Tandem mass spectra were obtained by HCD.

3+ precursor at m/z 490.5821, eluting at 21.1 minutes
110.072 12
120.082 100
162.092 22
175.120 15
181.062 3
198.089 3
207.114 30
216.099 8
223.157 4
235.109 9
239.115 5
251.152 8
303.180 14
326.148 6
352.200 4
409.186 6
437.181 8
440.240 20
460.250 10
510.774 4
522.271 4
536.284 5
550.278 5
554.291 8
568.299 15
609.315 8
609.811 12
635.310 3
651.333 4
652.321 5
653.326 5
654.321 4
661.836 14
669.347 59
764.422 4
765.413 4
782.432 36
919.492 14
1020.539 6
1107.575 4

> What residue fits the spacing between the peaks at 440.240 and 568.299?
They sit 128.059 apart, and that matches glutamine (Q) (residue mass 128.059).

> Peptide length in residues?
Its length is 12 residues.

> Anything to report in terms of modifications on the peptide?
The answer is no.

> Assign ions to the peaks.
175.120: y(1); 303.180: y(2); 440.240: y(3); 568.299: y(4); 669.347: y(5); 782.432: y(6); 919.492: y(7); 460.250: y(7)^2+; 1020.539: y(8); 510.774: y(8)^2+; 1107.575: y(9); 554.291: y(9)^2+; 661.836: y(11)^2+; 235.109: b(2); 651.333: y(5)-H2O; 652.321: y(5)-NH3; 764.422: y(6)-H2O; 765.413: y(6)-NH3; 609.315: y(10)-H2O^2+; 609.811: y(10)-NH3^2+; 653.326: y(11)-NH3^2+; 207.114: a(2); 198.089: internal-SQ-H2O; 216.099: internal-SQ; 223.157: internal-HL-CO; 239.115: internal-TH; 251.152: internal-HL; 326.148: internal-STH; 352.200: internal-THL; 110.072: Imm-H; 120.082: Imm-F

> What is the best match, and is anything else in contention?
1. FSQSTHLTQHQR, 99%

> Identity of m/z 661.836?
The peak at m/z 661.836 is assigned to y(11)^2+, which represents the last 11 residues (SQSTHLTQHQR), charge 2+.

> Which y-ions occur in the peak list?
y1, y2, y3, y4, y5, y6, y7, y8, y9 and y11.

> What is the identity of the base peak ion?
Peak at m/z 120.082, assigned Imm-F: the immonium ion of phenylalanine.

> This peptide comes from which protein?
Zinc finger and SCAN domain-containing protein 22 (ZSCAN22, P10073), residues 389 to 400.